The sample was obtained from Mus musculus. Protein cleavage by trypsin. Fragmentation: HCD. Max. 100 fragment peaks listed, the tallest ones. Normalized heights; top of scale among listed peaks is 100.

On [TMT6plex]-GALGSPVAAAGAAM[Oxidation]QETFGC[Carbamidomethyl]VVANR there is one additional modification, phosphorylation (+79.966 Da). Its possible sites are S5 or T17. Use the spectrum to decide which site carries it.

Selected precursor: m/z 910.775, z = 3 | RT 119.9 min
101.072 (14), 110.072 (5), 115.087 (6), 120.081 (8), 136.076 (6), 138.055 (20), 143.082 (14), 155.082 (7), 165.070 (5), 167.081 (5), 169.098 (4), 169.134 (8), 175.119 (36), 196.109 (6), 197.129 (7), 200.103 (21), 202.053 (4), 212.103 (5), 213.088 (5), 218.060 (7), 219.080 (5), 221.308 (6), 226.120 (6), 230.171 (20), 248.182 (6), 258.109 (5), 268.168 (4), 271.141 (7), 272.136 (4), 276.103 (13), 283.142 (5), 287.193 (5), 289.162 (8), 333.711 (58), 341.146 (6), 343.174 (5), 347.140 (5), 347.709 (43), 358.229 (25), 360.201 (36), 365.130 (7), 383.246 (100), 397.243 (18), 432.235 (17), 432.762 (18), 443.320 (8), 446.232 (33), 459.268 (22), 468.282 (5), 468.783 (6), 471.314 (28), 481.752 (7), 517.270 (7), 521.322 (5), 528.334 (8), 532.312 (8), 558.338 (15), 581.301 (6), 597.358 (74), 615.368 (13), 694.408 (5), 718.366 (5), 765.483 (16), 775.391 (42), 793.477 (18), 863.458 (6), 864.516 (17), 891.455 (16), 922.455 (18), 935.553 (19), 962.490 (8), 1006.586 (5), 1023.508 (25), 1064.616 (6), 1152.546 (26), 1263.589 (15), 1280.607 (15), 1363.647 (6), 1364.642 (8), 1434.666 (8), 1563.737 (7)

Modified at S5: [TMT6plex]-GALGS[Phospho]PVAAAGAAM[Oxidation]QETFGC[Carbamidomethyl]VVANR. Placement on S5 fits b7 at 891.455, y9 at 1023.508 and y10 at 1152.546; placement on T17 does not.

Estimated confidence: 0.99
Peak assignments: Imm-Q (101.072), internal AA-CO (115.087), Imm-F (120.081), internal AA (143.082), internal PV-CO (169.134), y1 (175.119), internal PV (197.129), internal AAG (200.103), internal GC[Carbamidomethyl] (218.060), internal AM[Oxidation] (219.080), tag ion (230.171), internal QE (258.109), internal PVA (268.168), internal AAAG (271.141), y2-NH3 (272.136), internal M[Oxidation]Q (276.103), b1 (287.193), y2 (289.162), y3-NH3 (343.174), internal AM[Oxidation]Q (347.140), b2 (358.229), y3 (360.201), internal FGC[Carbamidomethyl] (365.130), a3 (443.320), y4 (459.268), b3 (471.314), b4 (528.334), y5 (558.338), b5-H3PO4 (597.358), b6-H3PO4 (694.408), y6 (718.366), y7 (775.391), b7-H3PO4 (793.477), a7 (863.458), b8-H3PO4 (864.516), b7 (891.455), y8 (922.455), b9-H3PO4 (935.553), b8 (962.490), b10-H3PO4 (1006.586), y9 (1023.508), y10 (1152.546), y11-NH3 (1263.589), y11 (1280.607), y12-CH4SO (1363.647), y12-CH4SO isotope (1364.642)